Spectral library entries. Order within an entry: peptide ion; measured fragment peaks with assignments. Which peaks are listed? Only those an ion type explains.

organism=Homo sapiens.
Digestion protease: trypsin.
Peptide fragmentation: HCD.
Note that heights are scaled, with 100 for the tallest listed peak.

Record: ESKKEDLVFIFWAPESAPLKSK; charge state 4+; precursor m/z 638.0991
[102.055,24] [a(1)]
[120.081,100] [Imm-F]
[129.102,66] [y(1)-H2O]
[159.092,71] [Imm-W]
[183.150,8] [int. PL-CO]
[199.108,26] [int. PE-CO]
[211.144,8] [int. PL]
[215.139,8] [y(6)³⁺]
[216.135,9] [y(2)-H2O]
[227.102,28] [int. PE]
[233.165,42] [int. FI-CO]
[234.144,10] [y(2)]
[247.145,4] [int. VF]
[261.160,25] [int. FI]
[286.692,9] [y(5)²⁺]
[296.124,11] [int. PES-H2O]
[306.159,14] [int. FW-CO]
[314.135,7] [int. PES]
[334.154,25] [int. FW]
[339.239,21] [int. PLK]
[362.239,9] [y(3)]
[405.192,8] [int. FWA]
[408.226,7] [int. FIF]
[469.771,8] [y(9)-H2O²⁺]
[478.775,62] [y(9)²⁺]
[514.295,16] [y(10)²⁺]
[572.380,46] [y(5)]
[595.320,8] [b(10)²⁺]
[643.415,4] [y(6)]
[699.336,4] [b(6)-H2O]
[730.448,34] [y(7)]
[788.414,6] [b(13)-H2O²⁺]
[812.420,10] [b(7)-H2O]
[830.425,4] [b(7)]
[859.485,15] [y(8)]
[911.483,9] [b(8)-H2O]
[929.494,7] [b(8)]
[956.541,67] [y(9)]
[1027.582,18] [y(10)]
[1076.559,10] [b(9)]
Posterior probability: 0.99

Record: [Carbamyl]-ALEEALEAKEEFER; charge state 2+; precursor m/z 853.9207
[120.081,42] [Imm-F]
[157.133,17] [int. AL-CO]
[175.119,28] [y(1)]
[185.128,18] [int. AL]
[200.139,14] [a(2)]
[215.139,14] [int. LE-CO]
[228.134,43] [b(2)]
[243.134,37] [int. LE]
[259.091,24] [int. EE]
[314.171,15] [int. EAL]
[329.179,12] [a(3)]
[330.131,16] [int. EEA]
[357.176,47] [b(3)]
[372.178,20] [int. LEE]
[443.213,16] [int. LEEA]
[486.220,30] [b(4)]
[557.253,25] [b(5)]
[580.274,26] [y(4)]
[709.318,26] [y(5)]
[837.412,39] [y(6)]
[908.448,70] [y(7)]
[1037.491,100] [y(8)]
[1150.574,59] [y(9)]
[1221.613,41] [y(10)]
[1350.638,23] [y(11)]
Posterior probability: 0.99

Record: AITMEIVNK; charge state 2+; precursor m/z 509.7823
[129.102,36] [y(1)-H2O]
[130.086,13] [y(1)-NH3]
[147.112,23] [y(1)]
[157.133,100] [a(2)]
[185.128,27] [b(2)]
[185.164,11] [int. IV-CO]
[187.143,8] [int. IT-CO]
[205.100,18] [int. TM-CO]
[213.159,5] [int. IV]
[215.138,11] [int. IT]
[233.094,11] [int. TM]
[244.128,4] [y(2)-NH3]
[261.090,8] [int. ME]
[261.154,30] [y(2)]
[268.163,4] [b(3)-H2O]
[286.174,9] [b(3)]
[360.222,24] [y(3)]
[362.136,26] [int. TME]
[374.174,9] [int. MEI]
[473.307,14] [y(4)]
[475.218,18] [int. ITME]
[500.775,8] [parent-H2O²⁺]
[584.337,7] [y(5)-H2O]
[602.347,33] [y(5)]
[733.391,21] [y(6)]
[834.433,76] [y(7)]
Posterior probability: 0.99

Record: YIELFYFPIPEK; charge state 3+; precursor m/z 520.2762
[120.081,81] [Imm-F]
[129.102,3] [y(1)-H2O]
[130.086,3] [y(1)-NH3]
[136.076,37] [Imm-Y]
[147.113,8] [y(1)]
[183.149,11] [int. PI-CO]
[199.108,5] [int. PE-CO]
[211.144,5] [int. PI]
[215.139,3] [int. IE-CO]
[227.103,13] [int. PE]
[243.134,7] [int. IE]
[249.160,14] [a(2)]
[258.145,4] [y(2)-H2O]
[261.160,3] [int. LF]
[276.155,5] [y(2)]
[277.155,9] [b(2)]
[283.144,6] [int. FY-CO]
[292.176,11] [y(5)²⁺]
[311.139,6] [int. FY]
[355.198,4] [y(3)-H2O]
[356.220,3] [int. IEL]
[365.710,3] [y(6)²⁺]
[372.192,3] [int. ELF-H2O]
[373.208,100] [y(3)]
[390.202,6] [int. ELF]
[406.197,14] [b(3)]
[424.224,5] [int. LFY]
[437.239,2] [int. PIPE]
[486.293,7] [y(4)]
[553.266,9] [int. ELFY]
[583.346,42] [y(5)]
[638.354,5] [a(5)]
[666.350,7] [b(5)]
[730.413,8] [y(6)]
[801.420,2] [a(6)]
[829.411,3] [b(6)]
[893.477,2] [y(7)]
Posterior probability: 0.95